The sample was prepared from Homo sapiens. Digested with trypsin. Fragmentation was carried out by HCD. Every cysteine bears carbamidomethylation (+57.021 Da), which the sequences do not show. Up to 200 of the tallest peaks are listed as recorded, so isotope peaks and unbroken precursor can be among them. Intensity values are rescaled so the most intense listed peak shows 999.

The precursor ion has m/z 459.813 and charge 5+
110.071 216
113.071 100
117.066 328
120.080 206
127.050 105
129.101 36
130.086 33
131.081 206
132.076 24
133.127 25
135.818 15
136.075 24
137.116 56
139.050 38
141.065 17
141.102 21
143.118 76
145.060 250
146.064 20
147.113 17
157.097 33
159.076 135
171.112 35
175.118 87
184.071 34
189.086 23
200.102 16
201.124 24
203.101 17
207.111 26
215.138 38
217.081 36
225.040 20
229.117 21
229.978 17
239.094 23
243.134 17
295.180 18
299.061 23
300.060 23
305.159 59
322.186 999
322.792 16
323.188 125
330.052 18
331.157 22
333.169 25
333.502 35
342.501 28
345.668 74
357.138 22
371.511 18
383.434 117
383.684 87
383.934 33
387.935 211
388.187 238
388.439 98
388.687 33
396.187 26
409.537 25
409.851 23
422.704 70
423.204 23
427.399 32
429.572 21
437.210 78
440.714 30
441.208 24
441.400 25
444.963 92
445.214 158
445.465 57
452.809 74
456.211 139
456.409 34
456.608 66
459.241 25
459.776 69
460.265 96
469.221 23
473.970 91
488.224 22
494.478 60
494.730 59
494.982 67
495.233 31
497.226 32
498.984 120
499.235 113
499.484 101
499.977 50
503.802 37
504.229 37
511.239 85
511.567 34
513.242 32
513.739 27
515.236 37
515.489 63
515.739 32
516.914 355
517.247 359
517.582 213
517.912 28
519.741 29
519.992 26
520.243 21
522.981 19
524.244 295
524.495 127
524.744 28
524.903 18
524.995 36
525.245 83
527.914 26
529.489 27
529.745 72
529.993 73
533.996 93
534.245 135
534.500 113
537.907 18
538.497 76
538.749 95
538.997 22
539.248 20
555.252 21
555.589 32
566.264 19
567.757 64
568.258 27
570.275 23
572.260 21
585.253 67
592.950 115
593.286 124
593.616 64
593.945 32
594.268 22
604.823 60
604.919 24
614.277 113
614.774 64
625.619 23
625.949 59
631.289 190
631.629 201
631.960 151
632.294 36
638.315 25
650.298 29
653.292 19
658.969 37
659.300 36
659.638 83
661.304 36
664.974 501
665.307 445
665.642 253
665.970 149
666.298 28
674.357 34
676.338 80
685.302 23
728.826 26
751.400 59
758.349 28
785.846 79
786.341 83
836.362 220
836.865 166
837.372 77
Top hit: GSGTTDLDFRDRDTPHSDFR 99%
Modifications: none
Intensity explained: 48%
Source protein: RNA-binding protein 6 (RBM6, P78332)
Precursor neutral mass: 2294.029 Da
Order not fixed by the main ion series: G1-S2, G3-T4, F9-R12, D13-T14
Interpreted peaks:
110.071	imm(H)
117.066	a2
120.080	imm(F)
127.050	b2-H2O
131.081	int(GT-CO)
141.065	int(GT-H2O)
145.060	b2
146.064	b2 isotope
159.076	int(GT)
175.118	y1
184.071	b3-H2O
189.086	int(TD-CO)
201.124	int(DL-CO)
203.101	int(TT)
217.081	int(TD)
229.117	int(DL)
305.159	y2-NH3
322.186	y2
323.188	y2 isotope
331.157	y5++
437.210	y3
441.208	b12+++
456.211	parent-H2O^5
456.409	parent-NH3^5
456.608	parent-NH3^5 isotope
516.914	y12+++
517.247	y12+++ isotope
517.582	y12+++ 2nd isotope
517.912	y12+++ 3rd isotope
524.244	y4
555.252	y13+++
555.589	y13+++ isotope
592.950	y14+++
593.286	y14+++ isotope
593.616	y14+++ 2nd isotope
614.277	b7-H2O
631.289	y15+++
661.304	y5
664.974	y16+++
665.307	y16+++ isotope
665.642	y16+++ 2nd isotope
758.349	y6